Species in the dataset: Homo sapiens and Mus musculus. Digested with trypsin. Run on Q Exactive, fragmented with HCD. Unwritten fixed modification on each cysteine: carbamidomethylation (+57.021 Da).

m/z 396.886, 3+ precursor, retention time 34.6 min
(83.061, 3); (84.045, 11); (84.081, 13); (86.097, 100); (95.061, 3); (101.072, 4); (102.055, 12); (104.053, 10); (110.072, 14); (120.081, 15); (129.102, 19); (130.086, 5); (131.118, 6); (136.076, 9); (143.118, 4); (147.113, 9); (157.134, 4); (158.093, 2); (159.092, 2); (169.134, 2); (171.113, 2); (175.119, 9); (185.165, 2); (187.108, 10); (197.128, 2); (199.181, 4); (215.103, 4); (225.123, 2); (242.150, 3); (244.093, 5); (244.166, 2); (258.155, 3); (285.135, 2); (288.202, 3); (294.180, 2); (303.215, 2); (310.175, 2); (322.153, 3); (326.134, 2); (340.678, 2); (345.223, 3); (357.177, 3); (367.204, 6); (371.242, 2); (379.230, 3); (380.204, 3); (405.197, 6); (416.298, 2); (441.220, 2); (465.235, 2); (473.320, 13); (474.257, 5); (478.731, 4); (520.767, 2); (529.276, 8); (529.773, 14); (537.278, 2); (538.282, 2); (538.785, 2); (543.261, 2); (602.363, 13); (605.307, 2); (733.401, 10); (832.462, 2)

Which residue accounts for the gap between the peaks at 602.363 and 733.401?
The spacing comes out at 131.038. That corresponds to methionine (M), residue mass 131.040.

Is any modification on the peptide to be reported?
Modifications to report: none.

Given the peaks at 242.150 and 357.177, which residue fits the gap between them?
The gap comes to 115.027. The residue that fits is aspartate (D), residue mass 115.027.

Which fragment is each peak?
{"147.113": "y1 +K", "303.215": "y2 +R", "416.298": "y3 +L", "473.320": "y4 +G", "602.363": "y5 +E", "733.401": "y6 +M", "367.204": "y6 2+", "474.257": "y8 2+ +DV", "538.282": "y9 2+ +Q", "242.150": "b2 +IQ", "357.177": "b3 +D", "129.102": "y1-H2O", "130.086": "y1-NH3", "529.276": "y9-H2O 2+", "529.773": "y9-NH3 2+", "225.123": "b2-NH3", "143.118": "int GL-CO", "171.113": "int GL", "187.108": "int DV-CO", "215.103": "int DV", "244.093": "int QD", "84.045": "imm E-H2O", "84.081": "imm K-NH3", "86.097": "imm L/I", "101.072": "imm Q", "102.055": "imm E", "104.053": "imm M", "538.785": "y9 2+ isotope"}

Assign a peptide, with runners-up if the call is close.
1) IQDVMEGLRK (0.99)

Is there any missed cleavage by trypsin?
1, located after R9.

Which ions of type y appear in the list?
y1, y2, y3, y4, y5, y6, y8 and y9.